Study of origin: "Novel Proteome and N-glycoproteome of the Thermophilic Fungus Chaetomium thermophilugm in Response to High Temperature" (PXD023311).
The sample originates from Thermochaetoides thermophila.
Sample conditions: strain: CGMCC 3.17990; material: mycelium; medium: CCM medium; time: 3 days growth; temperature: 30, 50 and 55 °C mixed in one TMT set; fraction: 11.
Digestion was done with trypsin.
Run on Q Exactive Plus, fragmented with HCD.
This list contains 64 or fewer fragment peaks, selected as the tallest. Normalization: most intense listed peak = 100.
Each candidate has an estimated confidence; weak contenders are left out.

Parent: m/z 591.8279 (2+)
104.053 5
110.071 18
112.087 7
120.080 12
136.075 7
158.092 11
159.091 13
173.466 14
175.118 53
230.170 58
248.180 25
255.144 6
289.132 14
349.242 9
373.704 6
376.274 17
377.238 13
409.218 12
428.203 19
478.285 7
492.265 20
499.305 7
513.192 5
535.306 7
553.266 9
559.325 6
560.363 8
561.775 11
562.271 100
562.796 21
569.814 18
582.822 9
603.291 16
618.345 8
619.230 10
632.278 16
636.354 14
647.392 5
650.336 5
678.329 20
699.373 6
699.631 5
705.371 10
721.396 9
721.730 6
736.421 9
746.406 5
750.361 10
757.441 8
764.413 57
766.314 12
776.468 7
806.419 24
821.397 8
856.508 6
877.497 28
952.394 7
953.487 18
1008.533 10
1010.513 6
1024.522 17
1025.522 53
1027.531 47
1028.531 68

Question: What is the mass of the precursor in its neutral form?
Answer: Evaluating 2 × (m/z − 1.00728) gives 1181.641 Da.

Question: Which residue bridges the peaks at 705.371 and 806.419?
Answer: That is a gap of 101.048, so it matches threonine (T) (residue mass 101.048).

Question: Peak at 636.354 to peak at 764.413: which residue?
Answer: The gap comes to 128.059. The residue that fits is glutamine (Q), residue mass 128.059.

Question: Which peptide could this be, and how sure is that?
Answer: [TMT6plex]-FTGTQIMR (very high, 99%)

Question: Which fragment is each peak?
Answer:
m/z 104.053: immonium M
m/z 112.087: immonium R-NH3
m/z 120.080: immonium F
m/z 158.092: y1-NH3
m/z 175.118: y1
m/z 230.170: intact tag
m/z 289.132: y2-NH3
m/z 349.242: a1
m/z 377.238: b1
m/z 478.285: b2
m/z 535.306: b3
m/z 582.822: prec-H2O++
m/z 618.345: b4-H2O
m/z 636.354: b4
m/z 705.371: y6
m/z 736.421: a5
m/z 746.406: b5-H2O
m/z 764.413: b5
m/z 806.419: y7
m/z 877.497: b6
m/z 1008.533: b7